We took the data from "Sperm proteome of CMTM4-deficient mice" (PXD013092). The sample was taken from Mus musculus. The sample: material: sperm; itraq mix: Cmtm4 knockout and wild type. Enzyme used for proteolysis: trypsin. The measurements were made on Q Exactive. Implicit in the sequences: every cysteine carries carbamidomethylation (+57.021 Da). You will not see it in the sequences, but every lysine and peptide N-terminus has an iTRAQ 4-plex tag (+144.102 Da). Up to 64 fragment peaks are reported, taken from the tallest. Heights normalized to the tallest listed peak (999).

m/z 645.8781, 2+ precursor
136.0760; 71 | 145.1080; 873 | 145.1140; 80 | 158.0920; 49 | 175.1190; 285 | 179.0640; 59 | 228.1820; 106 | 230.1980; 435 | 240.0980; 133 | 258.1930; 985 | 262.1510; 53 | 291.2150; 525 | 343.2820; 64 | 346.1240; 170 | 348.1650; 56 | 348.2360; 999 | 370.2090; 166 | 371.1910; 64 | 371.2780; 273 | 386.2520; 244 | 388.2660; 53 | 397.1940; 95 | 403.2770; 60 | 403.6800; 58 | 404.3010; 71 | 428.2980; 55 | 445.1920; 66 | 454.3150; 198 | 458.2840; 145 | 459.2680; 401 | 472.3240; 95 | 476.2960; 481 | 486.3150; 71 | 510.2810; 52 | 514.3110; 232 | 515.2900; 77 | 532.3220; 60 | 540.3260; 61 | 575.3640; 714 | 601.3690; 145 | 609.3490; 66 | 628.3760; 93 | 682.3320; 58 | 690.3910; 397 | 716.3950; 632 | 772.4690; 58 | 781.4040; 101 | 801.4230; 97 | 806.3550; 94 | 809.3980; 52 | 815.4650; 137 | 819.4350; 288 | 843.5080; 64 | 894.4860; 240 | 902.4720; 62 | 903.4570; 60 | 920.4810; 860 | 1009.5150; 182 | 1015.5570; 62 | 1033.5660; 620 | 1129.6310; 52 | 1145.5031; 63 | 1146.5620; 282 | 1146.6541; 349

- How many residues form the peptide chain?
  Residues: 9.

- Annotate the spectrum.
  291.2150 (y1) | 348.2360 (y2) | 476.2960 (y3) | 575.3640 (y4) | 690.3910 (y5) | 819.4350 (y6) | 920.4810 (y7) | 1033.5660 (y8) | 258.1930 (b1) | 371.2780 (b2) | 472.3240 (b3) | 601.3690 (b4) | 716.3950 (b5) | 815.4650 (b6) | 458.2840 (y3-H2O) | 459.2680 (y3-NH3) | 801.4230 (y6-H2O) | 902.4720 (y7-H2O) | 903.4570 (y7-NH3) | 1015.5570 (y8-H2O) | 454.3150 (b3-H2O) | 230.1980 (a1) | 343.2820 (a2) | 346.1240 (internal-TED) | 445.1920 (internal-TEDV) | 145.1080 (whole tag)

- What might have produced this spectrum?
  LITEDVQGK
Certainty: 0.99
Could also be: none

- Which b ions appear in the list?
  b1, b2, b3, b4, b5 and b6.